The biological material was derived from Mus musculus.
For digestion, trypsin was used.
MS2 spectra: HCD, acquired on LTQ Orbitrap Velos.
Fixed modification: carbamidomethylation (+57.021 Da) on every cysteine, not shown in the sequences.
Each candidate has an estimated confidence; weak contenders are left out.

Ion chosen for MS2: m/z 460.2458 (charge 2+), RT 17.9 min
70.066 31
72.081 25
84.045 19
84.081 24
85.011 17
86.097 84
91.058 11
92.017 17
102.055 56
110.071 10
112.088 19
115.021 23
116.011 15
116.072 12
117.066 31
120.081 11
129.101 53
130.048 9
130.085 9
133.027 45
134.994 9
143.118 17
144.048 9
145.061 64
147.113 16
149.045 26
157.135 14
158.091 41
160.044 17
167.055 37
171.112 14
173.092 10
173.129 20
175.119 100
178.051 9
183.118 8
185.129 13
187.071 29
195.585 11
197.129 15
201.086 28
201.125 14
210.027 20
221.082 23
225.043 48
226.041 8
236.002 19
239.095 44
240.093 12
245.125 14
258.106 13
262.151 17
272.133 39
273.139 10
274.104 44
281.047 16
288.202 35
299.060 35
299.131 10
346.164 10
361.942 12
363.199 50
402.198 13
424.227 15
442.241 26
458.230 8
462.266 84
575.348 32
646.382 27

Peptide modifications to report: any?
No modifications to list.

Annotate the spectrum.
{"y1": 175.119, "y2": 262.151, "y3": 363.199, "y4": 462.266, "y5": 575.348, "b2": 145.061, "b3": 274.104, "b5": 458.230, "y1-NH3": 158.091, "y2-NH3": 245.125, "a2": 117.066, "int. GEA-H2O": 240.093, "int. GEA": 258.106, "immonium V": 72.081, "immonium E-H2O": 84.045, "immonium L/I": 86.097, "immonium E": 102.055, "immonium R-NH3": 112.088}

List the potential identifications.
- SGEALVTSR [confident, 99%]